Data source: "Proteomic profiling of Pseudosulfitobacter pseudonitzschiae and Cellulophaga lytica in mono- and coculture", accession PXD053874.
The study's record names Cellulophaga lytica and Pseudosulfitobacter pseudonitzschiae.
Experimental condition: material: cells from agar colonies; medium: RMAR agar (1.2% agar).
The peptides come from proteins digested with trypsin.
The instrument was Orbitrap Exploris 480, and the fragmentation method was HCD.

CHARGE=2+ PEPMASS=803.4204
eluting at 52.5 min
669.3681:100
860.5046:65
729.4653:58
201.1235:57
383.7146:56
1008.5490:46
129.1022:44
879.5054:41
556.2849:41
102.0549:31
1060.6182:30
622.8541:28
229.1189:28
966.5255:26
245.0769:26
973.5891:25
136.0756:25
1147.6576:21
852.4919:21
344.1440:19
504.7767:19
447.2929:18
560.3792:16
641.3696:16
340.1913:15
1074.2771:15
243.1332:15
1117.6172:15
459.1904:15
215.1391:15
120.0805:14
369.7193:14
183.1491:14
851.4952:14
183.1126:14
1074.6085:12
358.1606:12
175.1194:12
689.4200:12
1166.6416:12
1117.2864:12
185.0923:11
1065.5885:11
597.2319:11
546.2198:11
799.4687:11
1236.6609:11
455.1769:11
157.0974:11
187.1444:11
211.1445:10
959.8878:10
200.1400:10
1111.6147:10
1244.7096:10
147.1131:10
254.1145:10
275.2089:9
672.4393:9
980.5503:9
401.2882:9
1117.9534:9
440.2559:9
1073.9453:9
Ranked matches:
1. (pyro)-QSYPSSLMGSLALLR: 99%
Modified residues: cyclisation to pyroglutamate on the N-terminus
Chemical formula: C71H116N18O22S
Bond coverage: 9 of 14
From protein: Amidohydrolase (Celly_0272, F0RH69)
Location: 201-215
Taxon: Cellulophaga lytica
Neutral mass: 1604.826 Da
Order taken from the database: Q1-Y3, S10-A12
Interpreted peaks:
175.1194	y1
401.2882	y3
672.4393	y6
729.4653	y7
860.5046	y8
973.5891	y9
1060.6182	y10
1147.6576	y11
1244.7096	y12
622.8541	y12++
459.1904	b4
546.2198	b5
136.0756	immonium Y